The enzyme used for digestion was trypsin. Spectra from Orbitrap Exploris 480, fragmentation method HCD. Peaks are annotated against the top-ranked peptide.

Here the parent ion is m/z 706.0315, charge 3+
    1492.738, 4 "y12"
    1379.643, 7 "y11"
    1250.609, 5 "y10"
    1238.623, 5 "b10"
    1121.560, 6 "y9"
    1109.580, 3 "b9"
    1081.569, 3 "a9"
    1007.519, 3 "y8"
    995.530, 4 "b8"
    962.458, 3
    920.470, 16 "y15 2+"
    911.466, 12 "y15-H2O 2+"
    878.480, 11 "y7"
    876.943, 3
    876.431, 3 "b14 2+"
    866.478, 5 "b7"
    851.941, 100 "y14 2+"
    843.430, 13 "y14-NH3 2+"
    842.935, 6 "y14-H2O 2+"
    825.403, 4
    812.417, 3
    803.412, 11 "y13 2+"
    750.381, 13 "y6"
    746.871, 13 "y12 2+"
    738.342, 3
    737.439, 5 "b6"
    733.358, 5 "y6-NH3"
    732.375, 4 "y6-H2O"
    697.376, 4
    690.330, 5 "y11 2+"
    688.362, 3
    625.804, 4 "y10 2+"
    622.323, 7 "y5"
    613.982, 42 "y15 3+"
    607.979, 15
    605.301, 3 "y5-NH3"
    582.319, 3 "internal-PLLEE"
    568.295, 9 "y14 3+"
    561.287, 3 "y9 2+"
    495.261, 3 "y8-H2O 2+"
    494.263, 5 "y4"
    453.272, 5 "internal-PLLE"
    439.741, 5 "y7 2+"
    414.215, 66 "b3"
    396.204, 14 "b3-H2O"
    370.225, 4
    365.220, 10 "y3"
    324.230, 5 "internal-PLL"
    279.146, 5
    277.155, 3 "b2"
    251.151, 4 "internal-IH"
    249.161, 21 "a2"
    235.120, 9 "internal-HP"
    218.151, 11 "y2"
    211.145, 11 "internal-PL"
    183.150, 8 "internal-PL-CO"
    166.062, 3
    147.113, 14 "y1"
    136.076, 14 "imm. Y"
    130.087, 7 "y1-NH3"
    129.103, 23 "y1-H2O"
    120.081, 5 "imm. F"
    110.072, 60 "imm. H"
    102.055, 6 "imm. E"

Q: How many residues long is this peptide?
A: Number of residues: 17.

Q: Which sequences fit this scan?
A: YIHPLLEENEKQQEFAK
Confidence in the match: 0.99